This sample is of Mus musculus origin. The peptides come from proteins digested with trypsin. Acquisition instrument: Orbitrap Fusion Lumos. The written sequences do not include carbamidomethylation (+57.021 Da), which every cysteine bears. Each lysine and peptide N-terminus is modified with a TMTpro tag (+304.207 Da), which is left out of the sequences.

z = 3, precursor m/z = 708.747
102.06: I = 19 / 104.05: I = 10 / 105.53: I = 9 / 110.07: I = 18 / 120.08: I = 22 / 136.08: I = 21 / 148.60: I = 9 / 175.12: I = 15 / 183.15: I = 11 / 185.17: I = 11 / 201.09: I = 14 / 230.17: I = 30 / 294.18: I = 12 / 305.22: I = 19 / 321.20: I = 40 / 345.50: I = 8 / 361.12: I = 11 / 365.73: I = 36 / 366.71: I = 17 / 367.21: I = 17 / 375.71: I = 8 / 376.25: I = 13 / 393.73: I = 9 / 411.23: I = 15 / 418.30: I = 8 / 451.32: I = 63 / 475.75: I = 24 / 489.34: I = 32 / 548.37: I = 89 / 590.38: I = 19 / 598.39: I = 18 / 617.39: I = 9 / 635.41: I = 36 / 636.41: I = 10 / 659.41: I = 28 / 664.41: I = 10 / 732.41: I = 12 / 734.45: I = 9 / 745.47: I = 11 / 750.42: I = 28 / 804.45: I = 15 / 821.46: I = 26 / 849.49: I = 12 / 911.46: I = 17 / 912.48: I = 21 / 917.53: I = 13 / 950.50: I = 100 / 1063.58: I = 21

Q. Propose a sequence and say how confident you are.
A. {"AITCAELVLDVSPK": "secure"}

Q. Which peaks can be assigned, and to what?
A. 102.06 imm(E), 201.09 internal AE, 305.22 tag ion, 376.25 b1+, 451.32 y1+, 489.34 b2+, 548.37 y2+, 590.38 b3+, 635.41 y3+, 732.41 b4-H2O+, 750.42 b4+, 821.46 b5+, 849.49 y5+, 950.50 b6+, 1063.58 b7+

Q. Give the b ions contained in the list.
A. b1, b2, b3, b4, b5, b6 and b7.

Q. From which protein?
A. Vacuolar protein sorting 13D (Vps13d, B1ART2), residues 3618 to 3631.

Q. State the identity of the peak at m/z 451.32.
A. The annotation at m/z 451.32 is y1+, which stands for the last residue (K), charge 1+.

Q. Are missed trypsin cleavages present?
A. Missed cleavages: none.